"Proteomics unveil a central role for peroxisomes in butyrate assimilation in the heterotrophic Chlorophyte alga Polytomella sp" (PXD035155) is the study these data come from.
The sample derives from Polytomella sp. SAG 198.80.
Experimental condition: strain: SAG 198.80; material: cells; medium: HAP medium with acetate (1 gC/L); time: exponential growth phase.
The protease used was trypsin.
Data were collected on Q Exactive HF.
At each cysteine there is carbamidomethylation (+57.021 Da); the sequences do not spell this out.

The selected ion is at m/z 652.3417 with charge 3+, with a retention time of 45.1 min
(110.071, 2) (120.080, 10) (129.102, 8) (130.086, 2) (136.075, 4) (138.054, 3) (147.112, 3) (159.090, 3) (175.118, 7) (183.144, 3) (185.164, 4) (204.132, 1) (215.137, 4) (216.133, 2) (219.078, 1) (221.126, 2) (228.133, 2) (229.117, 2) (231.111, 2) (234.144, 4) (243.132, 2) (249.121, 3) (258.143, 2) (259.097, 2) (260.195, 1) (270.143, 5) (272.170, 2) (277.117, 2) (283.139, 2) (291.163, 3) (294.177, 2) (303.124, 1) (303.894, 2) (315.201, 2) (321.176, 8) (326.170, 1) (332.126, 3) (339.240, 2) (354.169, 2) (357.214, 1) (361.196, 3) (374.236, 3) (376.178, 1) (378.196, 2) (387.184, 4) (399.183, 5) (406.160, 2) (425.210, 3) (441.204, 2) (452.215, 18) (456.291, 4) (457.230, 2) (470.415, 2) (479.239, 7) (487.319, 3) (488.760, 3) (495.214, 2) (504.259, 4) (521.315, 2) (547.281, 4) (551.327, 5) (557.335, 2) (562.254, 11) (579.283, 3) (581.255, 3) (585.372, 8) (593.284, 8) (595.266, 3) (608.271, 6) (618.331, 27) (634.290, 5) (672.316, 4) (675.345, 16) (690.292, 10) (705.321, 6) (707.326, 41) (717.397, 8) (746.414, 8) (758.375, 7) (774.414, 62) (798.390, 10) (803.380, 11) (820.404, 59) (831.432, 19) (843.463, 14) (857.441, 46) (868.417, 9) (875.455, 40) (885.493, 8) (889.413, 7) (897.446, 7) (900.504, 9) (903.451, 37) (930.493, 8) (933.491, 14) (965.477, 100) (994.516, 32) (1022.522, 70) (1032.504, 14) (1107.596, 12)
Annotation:
120.080,F immonium
129.102,y1-18
130.086,y1-17
147.112,y1
204.132,y2
215.137,int. EL-28
221.126,int. TF-28
228.133,int. LN
231.111,int. TF-18
243.132,int. EL
249.121,int. TF
291.163,y3
354.169,y7(2+)
378.196,y4
479.239,y5
562.254,b4
593.284,y6
675.345,b5
690.292,y7-17
707.326,y7
746.414,a6
774.414,b6
803.380,y8-17
820.404,y8
857.441,b7-18
875.455,b7
933.491,y9
1022.522,b8
Rank 1: FREELVTFILNNTSSGK
Match confidence: 99%
PTMs: none
Calculated monoisotopic mass: 1954.0160 Da
Precursor mass error: -6.5 ppm
Share of listed intensity explained: 47%
Bonds covered: 13 of 16
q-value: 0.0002
Order not fixed by the main ion series: F1-E4